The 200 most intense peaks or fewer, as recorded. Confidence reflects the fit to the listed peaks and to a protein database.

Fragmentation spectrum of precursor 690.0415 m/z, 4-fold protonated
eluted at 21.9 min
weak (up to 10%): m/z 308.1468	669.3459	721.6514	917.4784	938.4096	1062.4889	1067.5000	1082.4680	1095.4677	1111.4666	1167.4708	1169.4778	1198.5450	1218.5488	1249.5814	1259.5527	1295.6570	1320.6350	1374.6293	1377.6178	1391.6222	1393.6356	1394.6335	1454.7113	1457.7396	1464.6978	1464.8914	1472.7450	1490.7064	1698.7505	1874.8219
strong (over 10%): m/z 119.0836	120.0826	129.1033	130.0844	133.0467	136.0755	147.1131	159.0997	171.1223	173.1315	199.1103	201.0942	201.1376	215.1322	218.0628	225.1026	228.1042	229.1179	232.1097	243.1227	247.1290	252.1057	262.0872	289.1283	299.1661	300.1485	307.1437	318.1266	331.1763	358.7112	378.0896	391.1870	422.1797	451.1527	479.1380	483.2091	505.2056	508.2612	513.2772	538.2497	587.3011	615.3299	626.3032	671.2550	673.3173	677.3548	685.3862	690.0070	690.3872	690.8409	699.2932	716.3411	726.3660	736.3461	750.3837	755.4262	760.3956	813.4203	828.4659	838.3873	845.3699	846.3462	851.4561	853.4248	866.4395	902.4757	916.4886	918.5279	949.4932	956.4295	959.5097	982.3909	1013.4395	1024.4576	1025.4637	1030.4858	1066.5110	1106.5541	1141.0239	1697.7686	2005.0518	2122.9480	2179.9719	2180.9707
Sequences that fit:
1) TC(+57.02)GC(+57.02)VGPDNVPREFGEHFEFDC(+57.02)K	good
Molecular formula: C117H169N33O39S3
Share of listed intensity explained: 32%
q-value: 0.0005
From protein: Mucin-2 (MUC2, Q02817)
Protein's organism: Homo sapiens
Neutral mass: 2756.137 Da
Order not shown by the fragments: T1-C2, G3-C4, D8-V10, P11-G15, F18-F20
Explained peaks:
| m/z | ion |
|---|---|
| 147.11 | y1 |
| 307.14 | y2 |
| 422.18 | y3 |
| 845.37 | y6 |
| 982.39 | y7 |
| 1111.47 | y8 |
| 1697.77 | y13 |
| 1013.44 | y16^2 |
| 2122.95 | y17 |
| 2179.97 | y18 |
| 262.09 | b2 |
| 479.14 | b4 |
| 129.10 | y1-H2O |
| 130.08 | y1-NH3 |
| 378.09 | int. C(+57.02)GC(+57.02) |
| 716.34 | int. PREFGE |
| 120.08 | imm. F |
| 308.15 | y2 isotope |
| 2180.97 | y18 isotope |

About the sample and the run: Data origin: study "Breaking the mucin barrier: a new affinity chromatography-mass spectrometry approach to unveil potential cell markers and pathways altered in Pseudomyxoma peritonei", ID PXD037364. Species listed for the study: Homo sapiens and Trypanosoma cruzi cruzi. The proteins had been digested by trypsin. Run on TripleTOF 6600.